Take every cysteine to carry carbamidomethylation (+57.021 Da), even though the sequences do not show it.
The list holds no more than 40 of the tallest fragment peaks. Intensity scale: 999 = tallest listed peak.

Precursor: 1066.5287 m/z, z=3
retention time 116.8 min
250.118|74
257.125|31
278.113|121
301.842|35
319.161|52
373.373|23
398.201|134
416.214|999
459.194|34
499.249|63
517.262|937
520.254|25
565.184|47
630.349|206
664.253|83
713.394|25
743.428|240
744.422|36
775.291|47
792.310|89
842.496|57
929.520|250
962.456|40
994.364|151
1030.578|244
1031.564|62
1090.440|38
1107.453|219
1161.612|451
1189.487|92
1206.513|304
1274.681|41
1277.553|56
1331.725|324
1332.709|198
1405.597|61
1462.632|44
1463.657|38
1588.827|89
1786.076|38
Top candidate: NYDGDVQSDIVAQGFGSLGLMTSVLITPDGK
ID confidence: 99%
Modifications: none | Elemental formula: C139H221N35O49S | Precursor mass error: +1.4 ppm | Explained intensity: 91% | Backbone bonds with an ion: 22 of 30 | Source protein: Isocitrate dehydrogenase [NADP] (SMACR_06282, A0A8S8ZWI8) | Residues: 322-352 | Protein's organism: Sordaria macrospora
Ion assignments: 250.118 = a_2, 257.125 = internal-AQG, 278.113 = b_2, 319.161 = y_3, 398.201 = y_4-H2O, 416.214 = y_4, 499.249 = y_5-H2O, 517.262 = y_5, 565.184 = b_5, 630.349 = y_6, 664.253 = b_6, 743.428 = y_7, 775.291 = b_7-NH3, 792.310 = b_7, 842.496 = y_8, 929.520 = y_9, 994.364 = b_9, 1030.578 = y_10, 1090.440 = b_10-NH3, 1107.453 = b_10, 1161.612 = y_11, 1189.487 = b_11-NH3, 1206.513 = b_11, 1274.681 = y_12, 1277.553 = b_12, 1331.725 = y_13, 1405.597 = b_13, 1462.632 = b_14, 1588.827 = y_16

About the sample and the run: Derived from Sordaria macrospora. Recorded for this sample: strain: R19027 (wild type); genotype: wild type; genome: PRJNA391581; material: mycelium; time: 7 days; medium: BMM liquid medium; method: trypsin digestion, pH 8. Protease for the digest: trypsin.